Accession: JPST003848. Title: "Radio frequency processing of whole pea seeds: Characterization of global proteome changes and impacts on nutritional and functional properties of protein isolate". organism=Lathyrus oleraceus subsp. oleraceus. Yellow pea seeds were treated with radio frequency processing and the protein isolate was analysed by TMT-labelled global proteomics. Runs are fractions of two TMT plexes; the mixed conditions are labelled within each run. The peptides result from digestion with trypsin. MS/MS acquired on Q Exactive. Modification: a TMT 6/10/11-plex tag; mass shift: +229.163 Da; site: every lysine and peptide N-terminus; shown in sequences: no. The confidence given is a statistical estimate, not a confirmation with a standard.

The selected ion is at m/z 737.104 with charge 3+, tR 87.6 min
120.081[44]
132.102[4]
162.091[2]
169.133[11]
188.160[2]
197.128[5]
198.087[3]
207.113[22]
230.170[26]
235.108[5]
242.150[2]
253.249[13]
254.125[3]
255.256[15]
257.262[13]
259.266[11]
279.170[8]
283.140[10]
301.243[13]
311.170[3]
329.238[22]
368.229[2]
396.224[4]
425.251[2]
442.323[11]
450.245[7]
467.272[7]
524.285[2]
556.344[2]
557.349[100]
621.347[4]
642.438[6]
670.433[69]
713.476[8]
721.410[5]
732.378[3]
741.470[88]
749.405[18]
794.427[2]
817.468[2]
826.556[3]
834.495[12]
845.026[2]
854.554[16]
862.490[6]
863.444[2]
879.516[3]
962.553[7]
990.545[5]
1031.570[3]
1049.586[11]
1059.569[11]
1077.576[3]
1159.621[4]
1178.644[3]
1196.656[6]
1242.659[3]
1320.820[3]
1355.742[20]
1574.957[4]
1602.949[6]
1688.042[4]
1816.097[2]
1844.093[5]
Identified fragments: 132.102 (y1 +L), 279.170 (y2 +F), 1159.621 (y10), 1355.742 (y12 +PV), 329.238 (b1 +V), 442.323 (b2 +L), 557.349 (b3 +D), 670.433 (b4 +L), 741.470 (b5 +A), 854.554 (b6 +I), 1320.820 (b10), 1602.949 (b13 +PGQ), 1844.093 (b15 +LQ), 301.243 (a1), 642.438 (a4), 713.476 (a5), 826.556 (a6), 1574.957 (a13), 1816.097 (a15), 169.133 (internal-PV-CO), 197.128 (internal-PV), 207.113 (internal-SF-CO), 235.108 (internal-SF), 242.150 (internal-QL), 283.140 (internal-PGQ), 311.170 (internal-PVN), 396.224 (internal-PGQL), 467.272 (internal-PVNR), 524.285 (internal-PGQLQ), 621.347 (internal-PVNRPG), 120.081 (Imm-F), 230.170 (cleaved tag)
What it could be:
#1 VLDLAIPVNRPGQLQSFL (50%)
#2 VLDLAIPVNRPGQIQSFL (50%)
These differ only by I and L, which have the same mass.